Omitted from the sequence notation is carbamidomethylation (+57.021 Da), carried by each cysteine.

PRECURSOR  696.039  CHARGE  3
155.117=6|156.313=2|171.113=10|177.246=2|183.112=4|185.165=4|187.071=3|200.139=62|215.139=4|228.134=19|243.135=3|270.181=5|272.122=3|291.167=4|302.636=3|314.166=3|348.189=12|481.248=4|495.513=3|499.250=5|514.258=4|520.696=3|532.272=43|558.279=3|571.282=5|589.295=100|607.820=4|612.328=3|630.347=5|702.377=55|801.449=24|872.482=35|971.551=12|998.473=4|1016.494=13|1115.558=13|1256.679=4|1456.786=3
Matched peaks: 171.113: internal VA | 187.071: internal EG | 200.139: a2 | 215.139: internal TI | 228.134: b2 | 270.181: internal VVA | 291.167: y3 | 348.189: y4 | 499.250: b5-H2O | 514.258: y6-H2O | 532.272: y6 | 571.282: y7-H2O | 589.295: y7 | 612.328: b6-H2O | 630.347: b6 | 702.377: y8 | 801.449: y9 | 872.482: y10 | 971.551: y11 | 998.473: b10-H2O | 1016.494: b10 | 1115.558: b11 | 1256.679: y14
Possible sequences:
- NISTTIAEGEVVAVIGPSGSGK (prob. 99%)
Modified residues: none
Share of listed intensity explained: 90%
Bond coverage: 12 of 21
Protein: Arginine transport ATP-binding protein ArtM (artM, P54537)
Location: 19-40
Taxon: Bacillus subtilis
Neutral mass: 2085.095 Da

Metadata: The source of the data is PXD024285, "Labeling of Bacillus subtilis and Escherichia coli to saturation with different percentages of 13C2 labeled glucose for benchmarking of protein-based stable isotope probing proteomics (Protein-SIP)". The study covers Escherichia coli and Bacillus subtilis subsp. subtilis 6051-HGW. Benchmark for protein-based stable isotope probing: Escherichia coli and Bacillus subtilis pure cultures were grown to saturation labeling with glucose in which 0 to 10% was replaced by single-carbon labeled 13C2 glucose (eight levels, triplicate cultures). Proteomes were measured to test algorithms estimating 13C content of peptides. Cleavage enzyme: trypsin. These are HCD spectra acquired on Q Exactive Plus.